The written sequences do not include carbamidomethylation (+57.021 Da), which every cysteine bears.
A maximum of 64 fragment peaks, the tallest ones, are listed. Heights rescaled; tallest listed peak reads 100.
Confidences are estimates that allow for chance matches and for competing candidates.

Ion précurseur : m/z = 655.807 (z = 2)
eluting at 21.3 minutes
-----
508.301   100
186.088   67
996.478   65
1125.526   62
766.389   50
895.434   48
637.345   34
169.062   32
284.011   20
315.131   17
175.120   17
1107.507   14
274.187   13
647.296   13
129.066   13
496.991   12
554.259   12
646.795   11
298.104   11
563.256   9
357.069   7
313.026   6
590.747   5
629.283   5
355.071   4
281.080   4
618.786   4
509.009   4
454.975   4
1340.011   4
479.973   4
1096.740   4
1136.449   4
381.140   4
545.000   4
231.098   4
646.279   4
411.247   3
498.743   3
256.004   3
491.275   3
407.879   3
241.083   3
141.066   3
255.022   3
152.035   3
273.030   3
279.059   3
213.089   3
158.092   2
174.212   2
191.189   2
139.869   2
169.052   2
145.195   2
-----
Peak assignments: a2 158.092; b2-NH3 169.062; y1 175.120; b2 186.088; int. ET-H2O 213.089; int. ET 231.098; y2 274.187; b3-NH3 298.104; b3 315.131; y3 411.247; y4-NH3 491.275; y8++ 498.743; y4 508.301; y9-H2O++ 554.259; y10-NH3++ 618.786; y5 637.345; precursor-H2O++ 646.795; precursor-NH3++ 647.296; y6 766.389; y7 895.434; y8 996.478; y9-H2O 1107.507; y9 1125.526
Best candidate: GQETEEEPHVR
P(correct): 99%
Theoretical neutral mass: 1309.5899 Da
Bonds covered: 9 of 10
Organism: Homo sapiens
Precursor neutral mass: 1309.599 Da
Order taken from the database: G1-Q2

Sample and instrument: The sample was taken from Homo sapiens. Fragmented by HCD.